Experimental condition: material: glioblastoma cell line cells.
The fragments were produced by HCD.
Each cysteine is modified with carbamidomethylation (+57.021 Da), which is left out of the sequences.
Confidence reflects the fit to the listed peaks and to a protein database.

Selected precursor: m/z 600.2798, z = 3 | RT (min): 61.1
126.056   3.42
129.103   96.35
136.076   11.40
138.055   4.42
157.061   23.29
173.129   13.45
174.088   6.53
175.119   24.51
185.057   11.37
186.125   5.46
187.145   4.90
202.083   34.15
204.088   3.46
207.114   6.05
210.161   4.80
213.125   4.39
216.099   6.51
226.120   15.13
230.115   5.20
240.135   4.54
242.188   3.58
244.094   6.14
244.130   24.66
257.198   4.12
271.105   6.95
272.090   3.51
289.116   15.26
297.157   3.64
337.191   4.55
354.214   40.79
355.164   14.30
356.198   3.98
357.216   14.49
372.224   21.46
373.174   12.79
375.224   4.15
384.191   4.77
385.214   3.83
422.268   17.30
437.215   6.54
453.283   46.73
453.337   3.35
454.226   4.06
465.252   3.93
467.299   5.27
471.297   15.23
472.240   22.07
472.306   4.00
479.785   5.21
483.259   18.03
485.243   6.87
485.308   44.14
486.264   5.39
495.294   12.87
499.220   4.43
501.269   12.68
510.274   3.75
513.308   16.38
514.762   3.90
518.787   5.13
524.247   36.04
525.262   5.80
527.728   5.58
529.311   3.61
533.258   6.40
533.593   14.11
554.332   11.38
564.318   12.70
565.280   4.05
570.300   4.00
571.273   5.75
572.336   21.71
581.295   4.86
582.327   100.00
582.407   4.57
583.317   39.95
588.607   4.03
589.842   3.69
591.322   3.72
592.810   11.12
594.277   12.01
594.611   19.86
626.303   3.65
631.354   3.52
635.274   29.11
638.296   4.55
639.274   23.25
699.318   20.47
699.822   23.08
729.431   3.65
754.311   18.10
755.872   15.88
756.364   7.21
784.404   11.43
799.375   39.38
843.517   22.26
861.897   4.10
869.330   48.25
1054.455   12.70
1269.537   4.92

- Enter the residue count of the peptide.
  Length: 16 residues.

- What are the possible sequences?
  SNSLKSQGKDDDSFDR
How sure: 99%
Other candidates: n/a

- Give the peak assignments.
  869.330 -> y7, 799.375 -> y14^2+, 524.247 -> y4, 202.083 -> b2, 635.274 -> y11^2+, 175.119 -> y1, 639.274 -> y5, 699.822 -> y12^2+ 13C, 699.318 -> y12^2+, 594.611 -> parent-NH3^3+, 754.311 -> y6, 755.872 -> y13^2+, 289.116 -> b3, 1054.455 -> y9, 594.277 -> parent-H2O^3+, 784.404 -> b8-H2O, 185.057 -> b2-NH3, 271.105 -> b3-H2O, 437.215 -> y3, 174.088 -> a2, 533.258 -> y14^3+, 571.273 -> y15^3+, 527.728 -> y9^2+, 1269.537 -> y11, 384.191 -> b4-H2O, 638.296 -> b12^2+, 499.220 -> y8^2+, 514.762 -> b10-NH3^2+, 272.090 -> b3-NH3